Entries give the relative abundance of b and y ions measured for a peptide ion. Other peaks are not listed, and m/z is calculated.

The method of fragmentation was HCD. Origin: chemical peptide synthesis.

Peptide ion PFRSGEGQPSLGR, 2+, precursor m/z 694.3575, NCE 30
175.119 / 40 (y1)
232.140 / 6 (y2)
245.128 / 9 (b2)
345.224 / 9 (y3)
401.230 / 35 (b3)
430.206 / 9 (b8++)
478.733 / 7 (b9++)
522.249 / 10 (b10++)
529.309 / 49 (y5)
645.831 / 22 (y12++)
674.326 / 81 (b6)
714.389 / 89 (y7)
859.406 / 96 (b8)
900.453 / 25 (y9)
987.485 / 100 (y10)
1043.490 / 21 (b10)
1213.596 / 36 (b12)

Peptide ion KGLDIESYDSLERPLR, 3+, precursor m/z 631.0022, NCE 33
175.119 / 76 (y1)
186.124 / 13 (b2)
271.182 / 13 (y4++)
288.203 / 13 (y2)
299.208 / 11 (b3)
335.703 / 3 (y5++)
385.256 / 15 (y3)
414.235 / 18 (b4)
435.761 / 83 (y7++)
493.275 / 4 (y8++)
527.319 / 6 (b5)
541.357 / 6 (y4)
574.807 / 7 (y9++)
618.323 / 38 (y10++)
656.361 / 3 (b6)
682.844 / 48 (y11++)
739.386 / 66 (y12++)
753.875 / 4 (b13++)
796.899 / 54 (y13++)
802.402 / 3 (b14++)
853.441 / 28 (y14++)
870.516 / 6 (y7)
881.952 / 100 (y15++)
1021.484 / 7 (b9)

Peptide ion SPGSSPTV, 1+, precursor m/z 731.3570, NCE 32
185.092 / 23 (b2)
219.134 / 26 (y2)
242.114 / 19 (b3)
316.187 / 100 (y3)
329.146 / 22 (b4)
403.219 / 31 (y4)
416.178 / 32 (b5)
644.325 / 20 (y7)

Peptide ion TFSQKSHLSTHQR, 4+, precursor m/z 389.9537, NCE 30
175.119 / 17 (y1)
220.622 / 17 (y3++)
249.123 / 11 (b2)
271.146 / 7 (y4++)
293.491 / 3 (y7+++)
303.178 / 24 (y2)
314.662 / 13 (y5++)
322.502 / 2 (y8+++)
371.204 / 13 (y6++)
436.897 / 34 (y11+++)
439.733 / 27 (y7++)
440.236 / 42 (y3)
465.246 / 5 (b8++)
483.249 / 36 (y8++)
485.920 / 8 (y12+++)
541.284 / 30 (y4)
547.297 / 52 (y9++)
628.316 / 100 (y5)
654.842 / 18 (y11++)
741.400 / 31 (y6)
878.459 / 7 (y7)
965.491 / 11 (y8)

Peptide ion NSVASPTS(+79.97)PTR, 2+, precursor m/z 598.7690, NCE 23
175.119 / 3 (y1)
202.082 / 20 (b2)
301.151 / 47 (b3)
369.663 / 2 (y6++)
372.188 / 25 (b4)
373.219 / 3 (y3)
413.179 / 3 (y7++)
448.697 / 1 (y8++)
459.220 / 11 (b5)
498.232 / 13 (y9++)
540.218 / 2 (y4)
541.748 / 5 (y10++)
641.265 / 2 (y5)
738.318 / 55 (y6)
825.350 / 58 (y7)
896.387 / 100 (y8)
995.456 / 17 (y9)

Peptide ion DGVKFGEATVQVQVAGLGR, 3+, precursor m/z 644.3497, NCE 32
173.056 / 2 (b2)
175.119 / 9 (y1)
232.140 / 15 (y2)
237.145 / 1 (y5++)
272.124 / 8 (b3)
345.224 / 6 (y3)
350.709 / 2 (y7++)
400.219 / 4 (b4)
402.246 / 52 (y4)
402.698 / 3 (b8++)
453.222 / 10 (b9++)
473.283 / 91 (y5)
502.756 / 3 (b10++)
547.287 / 7 (b5)
566.785 / 6 (b11++)
572.352 / 78 (y6)
604.309 / 4 (b6)
616.320 / 16 (b12++)
680.349 / 2 (b13++)
700.410 / 100 (y7)
729.883 / 2 (b14++)
733.352 / 20 (b7)
799.478 / 69 (y8)
804.389 / 21 (b8)
830.462 / 1 (y16++)
905.436 / 36 (b9)
927.537 / 44 (y9)
1004.505 / 17 (b10)
1026.605 / 5 (y10)
1132.563 / 16 (b11)
1231.632 / 4 (b12)

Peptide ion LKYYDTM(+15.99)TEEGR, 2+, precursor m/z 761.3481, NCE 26
175.119 / 1 (y1)
232.140 / 12 (y2)
242.186 / 60 (b2)
361.183 / 7 (y3)
405.250 / 30 (b3)
490.226 / 4 (y4)
568.313 / 8 (b4)
591.273 / 6 (y5)
640.759 / 11 (y10++)
674.292 / 2 (b11++)
683.340 / 20 (b5)
704.806 / 40 (y11++)
738.309 / 7 (y6)
784.388 / 2 (b6)
839.356 / 32 (y7)
931.423 / 2 (b7)
954.383 / 35 (y8)
1117.447 / 49 (y9)
1161.513 / 3 (b9)
1280.510 / 100 (y10)
1290.556 / 5 (b10)

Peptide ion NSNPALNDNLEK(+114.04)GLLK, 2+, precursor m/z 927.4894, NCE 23
147.113 / 7 (y1)
202.082 / 18 (b2)
260.197 / 12 (y2)
316.125 / 7 (b3)
430.302 / 18 (y4)
484.215 / 15 (b5)
597.299 / 14 (b6)
672.440 / 10 (y5)
769.930 / 100 (y13++)
801.483 / 10 (y6)
826.369 / 5 (b8)
826.952 / 30 (y14++)
854.437 / 10 (b15++)
870.468 / 29 (y15++)
1028.610 / 10 (y8)
1143.637 / 16 (y9)
1257.680 / 38 (y10)
1370.764 / 12 (y11)
1424.676 / 8 (b12)
1538.854 / 27 (y13)

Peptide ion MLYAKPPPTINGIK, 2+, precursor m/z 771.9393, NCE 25
147.113 / 3 (y1)
245.132 / 11 (b2)
408.195 / 24 (b3)
479.232 / 22 (b4)
532.827 / 4 (y10++)
607.327 / 11 (b5)
642.344 / 3 (b12++)
649.877 / 10 (y12++)
704.380 / 2 (b6)
706.419 / 2 (y13++)
839.499 / 6 (y8)
936.551 / 100 (y9)
1064.646 / 7 (y10)
1135.683 / 3 (y11)
1298.747 / 2 (y12)

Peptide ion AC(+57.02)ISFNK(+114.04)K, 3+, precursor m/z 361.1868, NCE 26
147.113 / 14 (y1)
232.075 / 81 (b2)
325.685 / 3 (y4++)
345.159 / 13 (b3)
369.201 / 4 (y5++)
389.251 / 25 (y2)
425.743 / 4 (y6++)
432.191 / 15 (b4)
503.294 / 33 (y3)
650.362 / 35 (y4)
737.394 / 100 (y5)
850.478 / 2 (y6)

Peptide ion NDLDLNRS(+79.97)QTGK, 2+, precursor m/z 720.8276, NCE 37
147.113 / 34 (y1)
204.134 / 49 (y2)
230.077 / 100 (b2)
305.182 / 24 (y3)
343.161 / 29 (b3)
458.188 / 13 (b4)
571.272 / 20 (b5)
841.416 / 21 (b7)

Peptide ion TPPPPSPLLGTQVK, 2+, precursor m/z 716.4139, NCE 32
147.113 / 6 (y1)
199.108 / 29 (b2)
246.181 / 5 (y2)
296.160 / 13 (b3)
374.240 / 1 (y3)
393.213 / 1 (b4)
428.269 / 7 (y8++)
471.785 / 1 (y9++)
475.287 / 2 (y4)
520.311 / 8 (y10++)
532.309 / 8 (y5)
568.837 / 100 (y11++)
617.364 / 65 (y12++)
645.393 / 6 (y6)
665.890 / 28 (y13++)
758.477 / 1 (y7)
855.530 / 18 (y8)
942.562 / 7 (y9)
1039.615 / 36 (y10)
1136.667 / 46 (y11)
1233.720 / 71 (y12)

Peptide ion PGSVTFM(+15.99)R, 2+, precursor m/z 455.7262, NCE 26
155.081 / 41 (b2)
175.119 / 6 (y1)
242.114 / 30 (b3)
285.639 / 1 (y4++)
322.154 / 3 (y2)
341.182 / 12 (b4)
442.230 / 3 (b5)
469.223 / 15 (y3)
570.270 / 58 (y4)
589.298 / 2 (b6)
669.339 / 20 (y5)
756.371 / 50 (y6)
813.392 / 100 (y7)